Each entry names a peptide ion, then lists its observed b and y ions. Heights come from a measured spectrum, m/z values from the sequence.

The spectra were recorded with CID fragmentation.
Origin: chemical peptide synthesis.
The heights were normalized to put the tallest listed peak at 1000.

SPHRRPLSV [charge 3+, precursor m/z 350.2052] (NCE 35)
{118.086, 53} <y1+>
{185.092, 107} <b2+>
{205.118, 45} <y2+>
{239.630, 4} <b4++>
{286.182, 2} <y5++>
{317.680, 146} <b5++>
{364.232, 38} <y6++>
{366.207, 4} <b6++>
{415.255, 9} <y4+>
{422.749, 257} <b7++>
{432.762, 545} <y7++>
{466.265, 1000} <b8++>
{478.252, 1} <b4+>
{481.288, 77} <y8++>
{571.356, 2} <y5+>
{634.353, 1} <b5+>
{727.457, 1} <y6+>

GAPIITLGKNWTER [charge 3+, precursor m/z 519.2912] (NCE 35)
{175.119, 5} <y1+>
{203.108, 1} <y3++>
{226.119, 7} <b3+>
{296.148, 7} <y4++>
{304.162, 15} <y2+>
{339.203, 18} <b4+>
{353.169, 18} <y5++>
{405.209, 48} <y3+>
{417.217, 25} <y6++>
{426.271, 29} <b9++>
{445.728, 65} <y7++>
{452.287, 58} <b5+>
{483.293, 27} <b10++>
{502.270, 39} <y8++>
{552.793, 120} <y9++>
{553.334, 120} <b6+>
{576.332, 45} <b11++>
{591.289, 26} <y4+>
{609.336, 101} <y10++>
{626.856, 13} <b12++>
{665.878, 62} <y11++>
{666.419, 73} <b7+>
{691.377, 8} <b13++>
{705.331, 74} <y5+>
{714.404, 1000} <y12++>
{723.440, 14} <b8+>
{851.535, 6} <b9+>
{890.448, 3} <y7+>
{965.578, 5} <b10+>
{1104.580, 1} <y9+>

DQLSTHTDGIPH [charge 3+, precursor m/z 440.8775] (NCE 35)
{127.068, 1} <y2++>
{156.077, 22} <y1+>
{183.610, 1} <y3++>
{212.121, 2} <y4++>
{244.093, 182} <b2+>
{253.130, 26} <y2+>
{320.158, 6} <y6++>
{341.661, 7} <b6++>
{357.177, 54} <b3+>
{366.214, 9} <y3+>
{388.688, 16} <y7++>
{392.185, 11} <b7++>
{423.235, 128} <y4+>
{444.209, 1} <b4+>
{449.699, 5} <b8++>
{478.209, 2} <b9++>
{482.728, 249} <y9++>
{534.751, 5} <b10++>
{538.262, 13} <y5+>
{539.270, 1000} <y10++>
{545.257, 2} <b5+>
{583.278, 9} <b11++>
{603.299, 4} <y11++>
{639.310, 14} <y6+>
{682.315, 5} <b6+>
{776.369, 1} <y7+>
{783.363, 2} <b7+>
{877.416, 1} <y8+>
{898.390, 1} <b8+>
{955.412, 1} <b9+>
{964.448, 1} <y9+>
{1068.496, 1} <b10+>

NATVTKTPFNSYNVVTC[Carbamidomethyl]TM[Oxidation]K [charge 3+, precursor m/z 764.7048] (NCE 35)
{278.117, 9} <y4++>
{287.135, 56} <b3+>
{294.148, 17} <y2+>
{308.177, 6} <b6++>
{378.175, 16} <y6++>
{386.203, 49} <b4+>
{395.196, 58} <y3+>
{407.227, 10} <b8++>
{427.709, 12} <y7++>
{484.731, 67} <y8++>
{487.251, 47} <b5+>
{555.227, 242} <y4+>
{566.262, 77} <y9++>
{581.299, 33} <b11++>
{609.778, 58} <y10++>
{615.346, 94} <b6+>
{656.274, 595} <y5+>
{662.830, 59} <b12++>
{666.800, 41} <y11++>
{716.394, 179} <b7+>
{719.852, 244} <b13++>
{740.334, 34} <y12++>
{755.343, 1000} <y6+>
{788.860, 71} <y13++>
{813.446, 10} <b8+>
{818.920, 254} <b15++>
{839.384, 88} <y14++>
{854.411, 138} <y7+>
{869.444, 153} <b16++>
{903.432, 92} <y15++>
{949.459, 88} <b17++>
{953.956, 620} <y16++>
{960.515, 44} <b9+>
{968.454, 379} <y8+>
{999.983, 30} <b18++>
{1003.490, 680} <y17++>
{1054.014, 817} <y18++>
{1073.501, 82} <b19++>
{1074.558, 70} <b10+>
{1089.532, 12} <y19++>
{1131.517, 41} <y9+>
{1161.590, 31} <b11+>
{1218.549, 23} <y10+>
{1324.653, 34} <b12+>
{1332.592, 14} <y11+>
{1438.696, 8} <b13+>
{1479.661, 2} <y12+>
{1576.713, 4} <y13+>

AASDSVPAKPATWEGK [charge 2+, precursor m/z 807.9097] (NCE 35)
{230.114, 1} <b3+>
{333.177, 10} <y3+>
{345.140, 22} <b4+>
{414.217, 23} <b9++>
{432.173, 20} <b5+>
{458.748, 2} <y8++>
{494.267, 2} <y9++>
{498.261, 1} <b11++>
{519.256, 26} <y4+>
{531.241, 45} <b6+>
{542.793, 94} <y10++>
{592.327, 22} <y11++>
{620.304, 19} <y5+>
{628.294, 4} <b7+>
{635.843, 96} <y12++>
{691.341, 6} <y6+>
{693.357, 24} <y13++>
{699.331, 6} <b8+>
{706.346, 1} <b14++>
{734.857, 7} <b15++>
{736.873, 39} <y14++>
{772.391, 18} <y15++>
{788.394, 226} <y7+>
{827.426, 5} <b9+>
{916.489, 44} <y8+>
{924.479, 2} <b10+>
{987.526, 25} <y9+>
{995.516, 6} <b11+>
{1084.579, 1000} <y10+>
{1096.563, 13} <b12+>
{1183.647, 31} <y11+>
{1270.679, 16} <y12+>
{1282.643, 11} <b13+>
{1385.706, 4} <y13+>
{1411.685, 44} <b14+>
{1468.707, 6} <b15+>
{1472.738, 2} <y14+>

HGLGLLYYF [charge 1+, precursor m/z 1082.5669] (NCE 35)
{308.172, 9} <b3+>
{329.150, 4} <y2+>
{365.193, 23} <b4+>
{478.277, 129} <b5+>
{492.213, 15} <y3+>
{591.361, 271} <b6+>
{605.297, 15} <y4+>
{718.381, 20} <y5+>
{754.425, 619} <b7+>
{775.403, 46} <y6+>
{888.487, 64} <y7+>
{917.488, 1000} <b8+>
{945.508, 50} <y8+>

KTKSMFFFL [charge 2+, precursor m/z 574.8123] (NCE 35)
{223.142, 1} <b4++>
{230.150, 55} <b2+>
{279.170, 414} <y2+>
{358.245, 59} <b3+>
{362.197, 19} <b6++>
{426.239, 120} <y3+>
{435.731, 147} <b7++>
{445.277, 30} <b4+>
{460.241, 15} <y7++>
{509.265, 1000} <b8++>
{510.765, 18} <y8++>
{576.317, 1} <b5+>
{704.348, 13} <y5+>
{723.386, 453} <b6+>
{791.380, 26} <y6+>
{870.454, 733} <b7+>
{919.475, 86} <y7+>
{1017.523, 101} <b8+>
{1020.522, 284} <y8+>

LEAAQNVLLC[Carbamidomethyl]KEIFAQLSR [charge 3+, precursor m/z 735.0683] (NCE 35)
{243.134, 306} <b2+>
{252.150, 2} <y4++>
{262.151, 65} <y2+>
{287.669, 6} <y5++>
{314.171, 125} <b3+>
{361.203, 43} <y6++>
{375.235, 92} <y3+>
{385.208, 70} <b4+>
{482.267, 11} <y8++>
{503.294, 203} <y4+>
{513.267, 59} <b5+>
{546.314, 175} <y9++>
{574.331, 356} <y5+>
{620.840, 58} <b11++>
{626.329, 181} <y10++>
{627.310, 361} <b6+>
{682.871, 255} <y11++>
{721.399, 1000} <y6+>
{726.378, 66} <b7+>
{739.413, 137} <y12++>
{741.903, 60} <b13++>
{788.948, 204} <y13++>
{834.483, 276} <y7+>
{839.462, 104} <b8+>
{845.969, 629} <y14++>
{850.956, 48} <b15++>
{909.998, 885} <y15++>
{914.985, 108} <b16++>
{952.546, 105} <b9+>
{963.526, 183} <y8+>
{1015.043, 32} <b18++>
{1045.557, 388} <y18++>
{1091.621, 24} <y9+>
{1112.577, 70} <b10+>
{1240.672, 40} <b11+>
{1251.651, 18} <y10+>
{1364.735, 5} <y11+>
{1369.714, 25} <b12+>
{1477.820, 8} <y12+>
{1482.798, 16} <b13+>
{1576.888, 1} <y13+>
{1629.867, 1} <b14+>
{1700.904, 2} <b15+>

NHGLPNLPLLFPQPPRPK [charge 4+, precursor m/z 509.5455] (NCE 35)
{147.113, 2} <y1+>
{155.069, 9} <b3++>
{200.637, 3} <y3++>
{241.482, 5} <y6+++>
{244.166, 15} <y2+>
{249.163, 8} <y4++>
{252.109, 6} <b2+>
{260.137, 8} <b5++>
{273.833, 2} <y7+++>
{309.131, 8} <b3+>
{317.159, 19} <b6++>
{322.855, 7} <y8+++>
{373.701, 312} <b7++>
{398.245, 7} <y10+++>
{400.267, 9} <y3+>
{410.245, 63} <y7++>
{422.215, 82} <b4+>
{422.227, 82} <b8++>
{430.596, 1000} <y11+++>
{468.290, 54} <y12+++>
{478.769, 94} <b9++>
{483.780, 99} <y8++>
{497.319, 38} <y4+>
{519.267, 6} <b5+>
{535.311, 68} <b10++>
{538.656, 24} <y14+++>
{540.322, 124} <y9++>
{576.350, 9} <y15+++>
{594.372, 32} <y5+>
{595.358, 14} <y16+++>
{596.864, 99} <y10++>
{598.005, 25} <b16+++>
{608.846, 86} <b11++>
{630.356, 15} <b17+++>
{633.310, 147} <b6+>
{641.044, 18} <y17+++>
{645.390, 947} <y11++>
{657.372, 19} <b12++>
{721.401, 11} <b13++>
{722.431, 4} <y6+>
{746.394, 225} <b7+>
{807.480, 9} <y14++>
{818.454, 2} <b15++>
{819.484, 4} <y7+>
{843.447, 10} <b8+>
{892.533, 1} <y16++>
{956.531, 5} <b9+>
{966.552, 1} <y8+>
{1069.615, 1} <b10+>
{1289.773, 1} <y11+>

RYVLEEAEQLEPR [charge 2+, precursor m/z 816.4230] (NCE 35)
{272.172, 358} <y2+>
{320.172, 6} <b2+>
{395.708, 3} <b6++>
{401.214, 16} <y3+>
{419.240, 12} <b3+>
{431.227, 5} <b7++>
{486.243, 3} <y8++>
{495.748, 9} <b8++>
{514.298, 21} <y4+>
{532.324, 32} <b4+>
{559.777, 5} <b9++>
{607.307, 7} <y10++>
{616.320, 15} <b10++>
{642.357, 210} <y5+>
{656.841, 2} <y11++>
{661.367, 154} <b5+>
{729.367, 4} <b12++>
{738.372, 4} <y12++>
{771.400, 37} <y6+>
{790.409, 177} <b6+>
{842.437, 162} <y7+>
{861.446, 52} <b7+>
{971.479, 159} <y8+>
{990.489, 263} <b8+>
{1100.522, 51} <y9+>
{1118.548, 73} <b9+>
{1213.606, 63} <y10+>
{1231.632, 98} <b10+>
{1312.674, 49} <y11+>
{1360.674, 1000} <b11+>
{1457.727, 29} <b12+>
{1475.738, 125} <y12+>